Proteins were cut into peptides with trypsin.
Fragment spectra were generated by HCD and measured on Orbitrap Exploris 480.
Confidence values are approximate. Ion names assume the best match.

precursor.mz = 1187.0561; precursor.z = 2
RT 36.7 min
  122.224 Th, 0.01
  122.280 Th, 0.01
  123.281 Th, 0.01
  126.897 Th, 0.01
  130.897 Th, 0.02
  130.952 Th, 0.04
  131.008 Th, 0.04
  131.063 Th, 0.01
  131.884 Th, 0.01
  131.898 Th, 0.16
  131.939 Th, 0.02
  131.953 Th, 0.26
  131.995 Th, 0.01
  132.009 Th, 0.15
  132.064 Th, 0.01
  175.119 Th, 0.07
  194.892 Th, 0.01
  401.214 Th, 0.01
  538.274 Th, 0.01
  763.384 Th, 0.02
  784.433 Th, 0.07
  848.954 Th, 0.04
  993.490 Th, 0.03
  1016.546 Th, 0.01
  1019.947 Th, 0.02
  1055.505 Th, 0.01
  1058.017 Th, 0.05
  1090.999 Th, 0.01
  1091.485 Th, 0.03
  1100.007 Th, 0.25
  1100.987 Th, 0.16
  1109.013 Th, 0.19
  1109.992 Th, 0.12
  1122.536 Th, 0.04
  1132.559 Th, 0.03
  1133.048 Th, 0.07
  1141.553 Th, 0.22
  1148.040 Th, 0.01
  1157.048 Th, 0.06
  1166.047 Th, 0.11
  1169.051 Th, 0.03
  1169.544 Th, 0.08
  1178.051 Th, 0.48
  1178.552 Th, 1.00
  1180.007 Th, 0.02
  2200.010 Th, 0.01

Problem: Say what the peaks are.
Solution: 175.119 -> y_1+, 401.214 -> y_3+, 538.274 -> y_4+, 763.384 -> y_6+, 784.433 -> y_13++, 848.954 -> y_14++, 993.490 -> y_16++, 1016.546 -> y_8+, 1058.017 -> y_17++, 1090.999 -> b_18-H2O++, 1091.485 -> b_18-NH3++, 1100.007 -> b_18++, 1122.536 -> y_18++, 1178.051 -> precursor-H2O++, 1178.552 -> precursor-NH3++

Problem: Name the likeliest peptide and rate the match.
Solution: EEEC(+57.02)EEGQIPRPRPQHPER
Probability: 99%
Close rivals: nothing close

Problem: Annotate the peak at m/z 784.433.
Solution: m/z 784.433 is due to y_13++, that is, the last 13 residues (GQIPRPRPQHPER), charge 2+.

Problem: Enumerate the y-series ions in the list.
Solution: y1, y3, y4, y6, y8, y13, y14, y16, y17 and y18.

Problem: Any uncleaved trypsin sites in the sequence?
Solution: Count: 0.

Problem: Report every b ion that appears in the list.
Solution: b18.